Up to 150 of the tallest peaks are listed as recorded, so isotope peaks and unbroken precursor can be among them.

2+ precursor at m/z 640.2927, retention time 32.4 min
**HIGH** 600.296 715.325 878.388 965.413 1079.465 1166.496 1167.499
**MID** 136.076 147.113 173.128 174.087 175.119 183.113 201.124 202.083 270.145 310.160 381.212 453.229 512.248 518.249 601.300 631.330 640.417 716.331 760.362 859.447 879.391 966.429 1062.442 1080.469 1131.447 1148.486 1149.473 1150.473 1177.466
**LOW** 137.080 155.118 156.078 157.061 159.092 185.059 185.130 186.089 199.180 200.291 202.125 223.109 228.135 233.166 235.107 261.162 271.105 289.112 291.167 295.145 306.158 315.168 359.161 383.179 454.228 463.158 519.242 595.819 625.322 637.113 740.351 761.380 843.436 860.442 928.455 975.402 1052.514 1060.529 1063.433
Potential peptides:
1) ISNSYDFFMR (confidence 99%)
PTMs: none | Formula: C58H82N14O17S | Calculated monoisotopic mass: 1278.5703 Da | Mass error: +0.4 ppm | Explained intensity: 67% | Cleavages seen: 9 of 9 | Observed mass: 1278.571 Da | Residues the ladder does not order: none
Ion assignments: 175.119 y1 +R | 306.158 y2 +M | 453.229 y3 +F | 600.296 y4 +F | 715.325 y5 +D | 878.388 y6 +Y | 965.413 y7 +S | 1079.465 y8 +N | 1166.496 y9 +S | 201.124 b2 +IS | 315.168 b3 +N | 1062.442 y8-NH3 | 1148.486 y9-H2O | 1149.473 y9-NH3 | 183.113 b2-H2O | 173.128 a2 | 174.087 int(SN-CO) | 202.083 int(SN) | 295.145 int(FF) | 136.076 immonium Y | 137.080 immonium Y isotope | 202.125 b2 isotope | 601.300 y4 isotope | 716.331 y5 isotope | 879.391 y6 isotope | 1080.469 y8 isotope | 1150.473 y9-NH3 isotope | 1167.499 y9 isotope

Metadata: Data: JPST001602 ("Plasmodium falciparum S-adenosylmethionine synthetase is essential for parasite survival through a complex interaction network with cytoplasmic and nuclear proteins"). Recorded for this sample: organism: Plasmodium falciparum; strain: NF54; extract: streptavidin pull-down of biotinylated proteins; method: nanoLC-MS/MS Orbitrap Exploris 480 DDA positive mode. Digest: trypsin. Fragmentation technique: HCD.